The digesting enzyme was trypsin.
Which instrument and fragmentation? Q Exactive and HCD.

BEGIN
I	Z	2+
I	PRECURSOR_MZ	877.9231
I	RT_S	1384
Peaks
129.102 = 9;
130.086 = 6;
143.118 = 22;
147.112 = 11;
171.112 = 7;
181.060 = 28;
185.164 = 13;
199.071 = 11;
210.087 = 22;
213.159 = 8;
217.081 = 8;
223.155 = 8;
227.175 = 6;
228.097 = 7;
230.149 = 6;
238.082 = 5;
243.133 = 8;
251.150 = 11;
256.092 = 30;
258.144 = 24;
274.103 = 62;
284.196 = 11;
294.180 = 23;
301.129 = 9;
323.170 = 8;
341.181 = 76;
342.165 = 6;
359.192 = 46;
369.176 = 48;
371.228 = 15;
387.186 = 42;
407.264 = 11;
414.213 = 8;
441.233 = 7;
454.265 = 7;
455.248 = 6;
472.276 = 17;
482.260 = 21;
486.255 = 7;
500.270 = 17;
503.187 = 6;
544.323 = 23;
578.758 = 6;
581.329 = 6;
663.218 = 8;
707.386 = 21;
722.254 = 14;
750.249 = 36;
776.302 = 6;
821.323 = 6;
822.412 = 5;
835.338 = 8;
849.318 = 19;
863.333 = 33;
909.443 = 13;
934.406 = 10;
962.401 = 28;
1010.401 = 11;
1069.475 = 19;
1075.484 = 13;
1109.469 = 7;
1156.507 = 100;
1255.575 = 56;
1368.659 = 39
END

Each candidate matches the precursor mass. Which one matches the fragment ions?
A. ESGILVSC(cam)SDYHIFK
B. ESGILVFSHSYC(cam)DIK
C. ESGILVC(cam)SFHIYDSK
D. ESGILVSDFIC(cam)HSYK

Answer: A
Matched ions (b and y): 16 for A, 9 for B, 10 for C and 10 for D.

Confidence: 0.99
Peak assignments: 147.112 y1, 294.180 y2, 407.264 y3, 544.323 y4, 707.386 y5, 822.412 y6, 909.443 y7, 1069.475 y8, 1156.507 y9, 578.758 y9 2+, 1255.575 y10, 1368.659 y11, 217.081 b2, 274.103 b3, 387.186 b4, 500.270 b5, 129.102 y1-H2O, 130.086 y1-NH3, 199.071 b2-H2O, 256.092 b3-H2O, 369.176 b4-H2O, 482.260 b5-H2O, 581.329 b6-H2O, 359.192 a4, 472.276 a5, 143.118 GI-CO internal, 171.112 GI internal, 185.164 LV-CO internal, 213.159 LV internal, 223.155 HI-CO internal, 227.175 IL internal, 251.150 HI internal, 258.144 SGI internal, 284.196 GIL internal, 301.129 YH internal, 371.228 SGIL internal, 414.213 YHI internal, 503.187 SDYH internal